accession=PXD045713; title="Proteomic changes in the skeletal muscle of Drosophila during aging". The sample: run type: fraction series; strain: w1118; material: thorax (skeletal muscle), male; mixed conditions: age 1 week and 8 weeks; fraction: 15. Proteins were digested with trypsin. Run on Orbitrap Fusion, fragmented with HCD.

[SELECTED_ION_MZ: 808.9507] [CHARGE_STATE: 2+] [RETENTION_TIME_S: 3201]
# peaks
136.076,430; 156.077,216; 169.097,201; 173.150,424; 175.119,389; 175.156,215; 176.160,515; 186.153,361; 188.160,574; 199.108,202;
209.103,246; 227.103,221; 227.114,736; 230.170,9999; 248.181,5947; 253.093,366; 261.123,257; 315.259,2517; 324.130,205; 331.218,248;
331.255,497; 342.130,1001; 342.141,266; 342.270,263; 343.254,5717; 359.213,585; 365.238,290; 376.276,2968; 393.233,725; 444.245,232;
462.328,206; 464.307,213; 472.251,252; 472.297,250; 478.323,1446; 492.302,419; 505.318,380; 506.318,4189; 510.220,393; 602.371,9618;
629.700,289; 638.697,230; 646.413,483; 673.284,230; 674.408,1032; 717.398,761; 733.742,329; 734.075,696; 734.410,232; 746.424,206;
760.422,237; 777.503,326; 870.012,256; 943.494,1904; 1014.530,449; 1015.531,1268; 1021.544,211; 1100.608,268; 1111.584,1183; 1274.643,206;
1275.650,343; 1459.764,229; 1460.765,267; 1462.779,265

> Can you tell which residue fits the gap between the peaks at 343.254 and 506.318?
Gap 163.064: tyrosine (Y), residue mass 163.063.

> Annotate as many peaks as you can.
136.076: Y immonium, 169.097: int PA, 199.108: int PE-CO, 227.103: int PE, 230.170: whole tag, 261.123: int YP, 315.259: a1, 342.130: int PED, 343.254: b1, 376.276: y1, 472.251: y6++, 478.323: a2, 505.318: y2, 506.318: b2, 510.220: int PAPED, 602.371: y3, 646.413: a4, 674.408: b4, 717.398: y4, 943.494: y6, 1014.530: y7, 1015.531: b7, 1111.584: y8, 1274.643: y9

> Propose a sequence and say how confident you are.
#1 (+229.16)-LYPAPEDPEK(+229.16) [99%]